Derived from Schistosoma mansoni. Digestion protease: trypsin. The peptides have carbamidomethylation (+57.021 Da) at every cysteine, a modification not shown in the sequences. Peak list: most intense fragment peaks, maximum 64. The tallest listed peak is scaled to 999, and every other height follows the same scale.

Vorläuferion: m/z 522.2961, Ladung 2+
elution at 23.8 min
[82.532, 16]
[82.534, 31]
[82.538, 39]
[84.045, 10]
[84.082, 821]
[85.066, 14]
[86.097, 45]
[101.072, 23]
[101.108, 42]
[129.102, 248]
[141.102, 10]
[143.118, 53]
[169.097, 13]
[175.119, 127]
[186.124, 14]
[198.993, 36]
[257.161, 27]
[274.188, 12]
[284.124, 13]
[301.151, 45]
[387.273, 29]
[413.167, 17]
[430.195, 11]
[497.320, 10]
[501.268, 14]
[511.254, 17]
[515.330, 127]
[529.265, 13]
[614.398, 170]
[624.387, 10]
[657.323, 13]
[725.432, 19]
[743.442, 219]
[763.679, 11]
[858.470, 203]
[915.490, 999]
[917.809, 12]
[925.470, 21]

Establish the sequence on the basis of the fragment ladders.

Precursor (2+) at m/z 522.2961: neutral mass 1042.578 Da.

y ladder from the C-terminus, baseline water + proton = 19.018:
y1 175.119: +156.101 = R
y2 274.188: +99.069 = V
y3 387.273: +113.085 = L/I
y4 515.330: +128.057 = Q
y5 614.398: +99.068 = V
y6 743.442: +129.044 = E
y7 858.470: +115.028 = D
y8 915.490: +57.020 = G
Taking the last y ion from MH+ leaves 128.09 = K

Take a proton (1.007) as the start and read the b series from the N-terminus:
b2 186.124: +185.117 = a gap that could be G + K
b3 301.151: +115.027 = D
b4 430.195: +129.044 = E
b5 529.265: +99.070 = V
b6 657.323: +128.058 = Q
The whole peptide (MH+ - H2O) lies 368.25 above the last b ion, matching an open gap

Match = KGDEVQIVR, mass (calc.) = 1042.577 Da. The mass differences alone cannot distinguish L from I.

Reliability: 99%
Annotation:
* 915.490 = y_8
* 84.082 = imm K-17
* 743.442 = y_6
* 858.470 = y_7
* 614.398 = y_5
* 175.119 = y_1
* 515.330 = y_4
* 86.097 = imm L/I
* 301.151 = b_3
* 101.108 = a_1
* 387.273 = y_3
* 257.161 = y_2-17
* 101.072 = imm Q
* 725.432 = y_6-18
* 511.254 = b_5-18
* 413.167 = b_4-17
* 186.124 = b_2
* 501.268 = a_5
* 529.265 = b_5
* 169.097 = b_2-17
* 284.124 = b_3-17
* 657.323 = b_6
* 274.188 = y_2
* 430.195 = b_4
* 84.045 = imm E-18
* 497.320 = y_4-18